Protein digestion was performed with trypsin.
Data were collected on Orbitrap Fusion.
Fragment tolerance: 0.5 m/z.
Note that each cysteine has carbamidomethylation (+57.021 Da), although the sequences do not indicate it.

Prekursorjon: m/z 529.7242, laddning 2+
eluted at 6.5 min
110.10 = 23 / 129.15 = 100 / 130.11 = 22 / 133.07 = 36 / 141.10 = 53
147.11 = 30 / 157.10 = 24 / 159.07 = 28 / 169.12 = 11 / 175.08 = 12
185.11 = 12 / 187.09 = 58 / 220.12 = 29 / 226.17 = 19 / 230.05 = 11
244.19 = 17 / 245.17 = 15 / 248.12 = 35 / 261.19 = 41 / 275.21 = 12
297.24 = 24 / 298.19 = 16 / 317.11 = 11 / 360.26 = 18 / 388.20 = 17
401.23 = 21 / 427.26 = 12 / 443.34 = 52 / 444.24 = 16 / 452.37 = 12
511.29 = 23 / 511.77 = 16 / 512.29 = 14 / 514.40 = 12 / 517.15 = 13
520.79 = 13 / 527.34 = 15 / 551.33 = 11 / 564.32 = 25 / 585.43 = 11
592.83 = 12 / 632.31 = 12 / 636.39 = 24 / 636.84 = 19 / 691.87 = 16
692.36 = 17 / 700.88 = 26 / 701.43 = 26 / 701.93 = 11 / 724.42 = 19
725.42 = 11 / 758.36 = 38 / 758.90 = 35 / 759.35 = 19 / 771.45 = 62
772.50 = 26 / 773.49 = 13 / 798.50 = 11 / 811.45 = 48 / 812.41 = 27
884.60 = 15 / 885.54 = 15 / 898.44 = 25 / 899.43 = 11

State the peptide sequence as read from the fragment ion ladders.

Given a precursor m/z of 529.7242 and a charge of 2+, the neutral mass equals 1057.434 Da.

Stepping through the y ions from the C-terminus, beginning from water plus a proton (19.018):
y1 147.11: +128.09 = K/Q
y2 261.19: +114.08 = N
y3 360.26: +99.07 = V
y5 564.32: +204.06 = possibly F + G, or G + M(+15.99) (order not shown)
y6 724.42: +160.10 = C(+57.02)
y7 811.45: +87.03 = S
y8 898.44: +86.99 = S
From the last y ion up to MH+: 160.00 = C(+57.02)

Reading, N- to C-terminus: CSSC[204.06 Da]VN(K/Q) (unresolved stretches are given as masses).

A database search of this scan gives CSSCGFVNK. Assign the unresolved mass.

The gap of 204.06 is GF, calculated 204.090.
The whole peptide comes to 1057.432 Da, against 1057.434 measured.

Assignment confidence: firm, 99%
Peak identities: y1-H2O = 129.15, a1 = 133.07, y1 = 147.11, a2 = 220.12, b2-H2O = 230.05, y2-NH3 = 244.19, b2 = 248.12, y2 = 261.19, b3-H2O = 317.11, y3 = 360.26, precursor-H2O^2+ = 520.79, y5 = 564.32, y6 = 724.42, y6 isotope = 725.42, y7 = 811.45, y7 isotope = 812.41, y8 = 898.44, y8 isotope = 899.43